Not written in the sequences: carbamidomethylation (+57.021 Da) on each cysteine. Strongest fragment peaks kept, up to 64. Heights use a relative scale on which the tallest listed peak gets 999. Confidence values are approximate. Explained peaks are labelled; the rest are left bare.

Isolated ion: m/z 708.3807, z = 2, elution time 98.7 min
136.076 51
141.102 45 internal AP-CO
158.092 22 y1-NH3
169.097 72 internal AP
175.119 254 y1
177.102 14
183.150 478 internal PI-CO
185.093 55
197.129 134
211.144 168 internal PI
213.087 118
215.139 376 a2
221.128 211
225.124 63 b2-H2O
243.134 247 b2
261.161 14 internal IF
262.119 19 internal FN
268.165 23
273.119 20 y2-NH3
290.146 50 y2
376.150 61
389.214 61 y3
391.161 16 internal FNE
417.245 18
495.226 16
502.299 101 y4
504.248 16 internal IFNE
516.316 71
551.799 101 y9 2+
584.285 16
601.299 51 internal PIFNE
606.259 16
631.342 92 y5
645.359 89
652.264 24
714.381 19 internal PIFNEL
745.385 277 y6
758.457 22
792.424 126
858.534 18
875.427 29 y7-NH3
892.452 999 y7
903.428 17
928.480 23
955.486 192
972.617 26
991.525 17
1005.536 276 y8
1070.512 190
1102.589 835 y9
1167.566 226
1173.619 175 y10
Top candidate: ELAPIFNELVDR [confident]
PTMs: none
Theoretical neutral mass: 1414.7456 Da
Mass error: +0.9 ppm
Intensity explained: 73%
Species: Cajanus cajan
Observed mass: 1414.747 Da
Cleavage: one end was not made by the enzyme

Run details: Biological source: Cajanus cajan. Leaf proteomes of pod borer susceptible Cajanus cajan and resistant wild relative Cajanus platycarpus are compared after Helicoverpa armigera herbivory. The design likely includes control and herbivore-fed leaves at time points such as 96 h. Cleavage enzyme: trypsin. Instrument for these spectra: Q Exactive HF.